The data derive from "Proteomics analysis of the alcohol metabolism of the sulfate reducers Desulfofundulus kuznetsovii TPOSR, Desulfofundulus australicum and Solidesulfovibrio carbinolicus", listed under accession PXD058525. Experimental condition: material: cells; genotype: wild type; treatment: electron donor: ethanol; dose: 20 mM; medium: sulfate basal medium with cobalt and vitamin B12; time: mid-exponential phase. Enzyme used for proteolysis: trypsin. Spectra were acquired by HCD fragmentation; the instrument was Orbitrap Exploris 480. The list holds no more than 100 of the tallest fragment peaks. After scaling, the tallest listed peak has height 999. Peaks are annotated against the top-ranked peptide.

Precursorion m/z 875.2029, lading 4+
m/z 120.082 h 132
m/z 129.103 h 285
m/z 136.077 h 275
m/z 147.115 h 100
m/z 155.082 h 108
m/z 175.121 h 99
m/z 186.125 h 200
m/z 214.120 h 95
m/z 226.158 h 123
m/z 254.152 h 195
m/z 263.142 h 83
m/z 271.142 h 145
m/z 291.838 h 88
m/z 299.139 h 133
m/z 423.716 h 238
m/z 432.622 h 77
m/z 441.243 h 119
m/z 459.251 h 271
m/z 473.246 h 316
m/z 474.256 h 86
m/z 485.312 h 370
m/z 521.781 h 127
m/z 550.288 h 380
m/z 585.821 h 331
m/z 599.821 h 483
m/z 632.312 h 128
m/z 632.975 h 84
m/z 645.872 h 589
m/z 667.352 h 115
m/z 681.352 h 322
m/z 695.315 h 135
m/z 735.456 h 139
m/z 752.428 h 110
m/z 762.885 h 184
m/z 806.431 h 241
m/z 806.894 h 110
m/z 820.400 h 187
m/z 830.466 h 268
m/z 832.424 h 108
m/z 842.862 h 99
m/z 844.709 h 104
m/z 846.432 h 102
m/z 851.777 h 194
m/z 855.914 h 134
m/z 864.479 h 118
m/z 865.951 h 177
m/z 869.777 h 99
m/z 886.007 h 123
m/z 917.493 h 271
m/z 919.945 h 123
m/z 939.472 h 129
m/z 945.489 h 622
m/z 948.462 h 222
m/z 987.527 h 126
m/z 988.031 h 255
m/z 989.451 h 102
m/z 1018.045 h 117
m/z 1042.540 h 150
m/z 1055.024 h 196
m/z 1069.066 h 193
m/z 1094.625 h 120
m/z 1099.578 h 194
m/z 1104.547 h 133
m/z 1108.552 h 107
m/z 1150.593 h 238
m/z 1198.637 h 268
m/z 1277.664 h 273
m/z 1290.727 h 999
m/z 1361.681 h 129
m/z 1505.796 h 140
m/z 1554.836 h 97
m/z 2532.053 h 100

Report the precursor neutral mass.
3496.782 Da = 4 × (m/z − 1.00728).

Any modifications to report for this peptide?
Yes. Reportable: oxidation on M7.

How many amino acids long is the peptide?
Residues: 31.

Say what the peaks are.
147.115,y1 +K
485.312,y4 +PLQ
735.456,y6 +HL
1094.625,y9 +MVE
1290.727,y11 +PV
645.872,y11++
752.428,y13++ +NV
830.466,y15++ +GV
987.527,y18++ +DAQ
1069.066,y19++ +Y
1150.593,y20++ +Y
851.777,y23+++ +PGV
846.432,b7
423.716,b7++
945.489,b8 +V
473.246,b8++
1042.540,b9 +P
521.781,b9++
1099.578,b10 +G
550.288,b10++
1198.637,b11 +V
599.821,b11++
1361.681,b12 +Y
681.352,b12++
762.885,b13++ +Y
820.400,b14++ +D
855.914,b15++ +A
919.945,b16++ +Q
948.462,b17++ +G
1055.024,b19++ +VN
1104.547,b20++ +V
129.103,y1-H2O
226.158,b4-H2O++
917.493,a8
155.082,internal PG
186.125,internal VN-CO
214.120,internal VN
254.152,internal VPG
263.142,internal VY
271.142,internal GVN
136.077,Y immonium
988.031,y18++ M+1

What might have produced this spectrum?
KLRADDM[+15.9949]VPGVYYDAQGVNVPVMVEHLPLQK - 0.90

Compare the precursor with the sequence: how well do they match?
m/z calculated: 875.2034. Resulting error: -0.6 ppm.